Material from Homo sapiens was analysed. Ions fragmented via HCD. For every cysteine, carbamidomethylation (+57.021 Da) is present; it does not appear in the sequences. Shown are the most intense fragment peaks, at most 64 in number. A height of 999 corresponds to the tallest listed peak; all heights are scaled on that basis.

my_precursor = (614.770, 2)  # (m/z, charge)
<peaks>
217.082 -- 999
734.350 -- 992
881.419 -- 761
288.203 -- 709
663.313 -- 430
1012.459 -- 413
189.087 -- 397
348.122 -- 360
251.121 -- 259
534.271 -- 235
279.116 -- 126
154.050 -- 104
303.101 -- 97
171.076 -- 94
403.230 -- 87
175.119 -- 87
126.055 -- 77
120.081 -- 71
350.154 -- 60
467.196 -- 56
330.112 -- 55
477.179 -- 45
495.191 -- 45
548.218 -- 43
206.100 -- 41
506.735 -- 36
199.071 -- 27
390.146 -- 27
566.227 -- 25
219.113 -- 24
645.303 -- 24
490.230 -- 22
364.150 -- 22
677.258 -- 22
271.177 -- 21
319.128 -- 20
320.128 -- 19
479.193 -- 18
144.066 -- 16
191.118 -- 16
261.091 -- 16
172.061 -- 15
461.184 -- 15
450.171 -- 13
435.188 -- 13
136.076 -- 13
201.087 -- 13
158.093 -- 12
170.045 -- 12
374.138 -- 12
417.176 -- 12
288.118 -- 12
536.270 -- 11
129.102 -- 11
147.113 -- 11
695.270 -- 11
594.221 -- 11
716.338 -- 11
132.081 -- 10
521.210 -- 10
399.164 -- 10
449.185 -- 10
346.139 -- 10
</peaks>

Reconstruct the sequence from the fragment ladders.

The precursor ion at m/z 614.770 carries charge 2+, so its neutral mass is 1227.525 Da.

Series: y; read from: C-terminus; start: water plus a proton (19.018):
y1 175.119: +156.101 = R
y2 288.203: +113.084 = L/I
y3 403.230: +115.027 = D
y4 534.271: +131.041 = M
y5 663.313: +129.042 = E
y6 734.350: +71.037 = A
y7 881.419: +147.069 = F
y8 1012.459: +131.040 = M
The whole peptide (MH+) lies 216.07 above the last y ion, matching a gap, perhaps D + T, or E + S

b fragments, read from the N-terminus, starting with one proton (1.007):
b2 217.082: +216.075 = a gap, perhaps D + T, or E + S
b3 348.122: +131.040 = M
b4 495.191: +147.069 = F
b5 566.227: +71.036 = A
b6 695.270: +129.043 = E

These steps get as far as [216.075 Da]MFAEMDLR, leaving the gaps open. Each L may be isoleucine.

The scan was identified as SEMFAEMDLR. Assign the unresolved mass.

216.075 Da is SE, whose residues add up to 216.075.
Its calculated mass is 1227.526 Da, and the precursor gives 1227.525.

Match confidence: almost certain, 99%
Peaks accounted for:
120.081 → Imm-F
158.093 → y(1)-NH3
175.119 → y(1)
189.087 → a(2)
191.118 → int(FA-CO)
199.071 → b(2)-H2O
201.087 → int(AE)
217.082 → b(2)
219.113 → int(FA)
251.121 → int(MF-CO)
261.091 → int(EM)
271.177 → y(2)-NH3
279.116 → int(MF)
288.203 → y(2)
320.128 → a(3)
330.112 → b(3)-H2O
348.122 → b(3)
350.154 → int(MFA)
403.230 → y(3)
467.196 → a(4)
477.179 → b(4)-H2O
479.193 → int(EMFA)
495.191 → b(4)
506.735 → y(8)++
534.271 → y(4)
548.218 → b(5)-H2O
566.227 → b(5)
645.303 → y(5)-H2O
663.313 → y(5)
677.258 → b(6)-H2O
695.270 → b(6)
716.338 → y(6)-H2O
734.350 → y(6)
881.419 → y(7)
1012.459 → y(8)